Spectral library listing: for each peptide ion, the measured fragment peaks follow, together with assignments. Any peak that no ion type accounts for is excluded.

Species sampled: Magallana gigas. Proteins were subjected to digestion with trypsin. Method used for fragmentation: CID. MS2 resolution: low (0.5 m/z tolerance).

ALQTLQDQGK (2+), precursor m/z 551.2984
  447.3  79 y4
  450.5  169 y8-H2O^2
  459.3  326 y8^2
  509.5  92 b5-H2O
  542.1  1000 precursor-H2O^2
  575.3  207 y5
  576.3  38 y5 iso1
  688.3  134 y6
  770.5  31 b7
  789.5  220 y7
  790.4  40 y7 iso1
  898.6  28 b8
  917.5  68 y8
  955.6  34 b9
Confidence in the match: 99%

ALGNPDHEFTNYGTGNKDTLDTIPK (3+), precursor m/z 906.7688
  458.5  306 y4
  759.7  148 b14^2
  869.7  245 y16^2
  981.4  178 b9
  1130.8  458 b21^2
  1144.4  138 y10
  1182.3  723 y21^2
  1196.7  258 b11
  1238.4  1000 b23^2
  1267.9  239 y23^2
Confidence in the match: 99%

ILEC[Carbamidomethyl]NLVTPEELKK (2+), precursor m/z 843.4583
  356.3  69 b3
  388.3  97 y3
  499.3  110 y4-H2O
  517.3  142 y4
  613.4  63 b5-NH3
  630.3  259 b5
  631.4  121 b5 iso1
  666.0  317 y11^2
  715.4  61 a6
  725.4  97 b6-H2O or y6-H2O
  726.4  140 b6-NH3
  727.5  61 b6-NH3 iso1
  730.6  528 y12^2
  743.5  1000 y6 or b6
  787.2  233 y13^2
  814.5  94 a7
  825.4  405 b7-NH3
  834.6  451 precursor-H2O^2
  926.5  162 b8-NH3
  943.5  745 y8 or b8
  1056.7  421 y9
  1057.6  320 y9 iso1
  1170.6  179 y10
  1171.7  64 y10 iso1
  1330.8  120 y11
  1331.7  58 y11 iso1
  1459.8  73 y12
  1460.7  69 y12 iso1
Confidence in the match: 99%

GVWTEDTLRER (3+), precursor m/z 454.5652
  337.8  21 y5^2
  402.7  411 y9^3
  442.7  88 b8-H2O^2
  444.1  26 b4
  510.3  129 y8^2
  529.8  33 b9^2
  594.5  150 b10^2 or y9-H2O^2
  603.5  1000 y9^2
Confidence in the match: 98%

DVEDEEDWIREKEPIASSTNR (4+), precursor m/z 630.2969
  187.1  23 a2
  215.1  29 b2
  616.6  38 y11^2
  726.0  192 y18^3
  763.0  211 y19-H2O^3
  769.1  1000 y19^3
Confidence in the match: 90%

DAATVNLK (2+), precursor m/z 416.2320
  159.1  52 a2
  187.0  102 b2
  258.1  69 b3
  359.1  76 b4
  374.4  34 y3
  407.2  1000 precursor-H2O^2
  473.3  116 y4
  474.4  15 y4 iso1
  574.4  203 y5
  575.4  21 y5 iso1
  645.4  354 y6
  646.4  24 y6 iso1
Confidence in the match: 95%